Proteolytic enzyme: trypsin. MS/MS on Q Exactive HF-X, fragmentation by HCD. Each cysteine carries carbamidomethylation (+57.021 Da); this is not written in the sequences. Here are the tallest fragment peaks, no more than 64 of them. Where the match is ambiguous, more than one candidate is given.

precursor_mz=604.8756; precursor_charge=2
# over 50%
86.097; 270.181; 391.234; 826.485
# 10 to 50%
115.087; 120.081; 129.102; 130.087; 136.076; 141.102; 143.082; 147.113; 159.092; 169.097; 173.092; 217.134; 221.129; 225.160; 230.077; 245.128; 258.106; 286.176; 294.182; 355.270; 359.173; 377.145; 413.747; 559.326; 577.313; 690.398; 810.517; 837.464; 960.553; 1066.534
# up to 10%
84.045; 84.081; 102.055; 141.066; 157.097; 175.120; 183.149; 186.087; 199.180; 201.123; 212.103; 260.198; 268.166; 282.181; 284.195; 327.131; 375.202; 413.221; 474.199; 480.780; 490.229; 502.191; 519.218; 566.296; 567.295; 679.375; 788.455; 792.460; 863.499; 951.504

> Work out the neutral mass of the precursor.
It comes to 1207.737 Da, via (m/z − 1.00728) × 2.

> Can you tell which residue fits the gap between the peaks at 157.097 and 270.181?
Spacing 113.084 -> leucine or isoleucine (L/I), residue mass 113.084.

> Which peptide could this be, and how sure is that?
1. VGLLPGLPMALK (99%)

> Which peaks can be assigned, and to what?
84.081 is immonium K-NH3, 86.097 is immonium L/I, 129.102 is a2, 130.087 is y1-NH3, 147.113 is y1, 157.097 is b2, 260.198 is y2, 268.166 is internal LPG, 270.181 is b3, 284.195 is internal GLL, 413.221 is internal LPMA, 413.747 is y8^2, 559.326 is y5, 567.295 is internal PGLPMA, 826.485 is y8
Probably co-isolated: TFPALLDLYR/2 at m/z 604.84, with 175.120 is y1, 566.296 is y4, 679.375 is y5, 792.460 is y6, 863.499 is y7, 960.553 is y8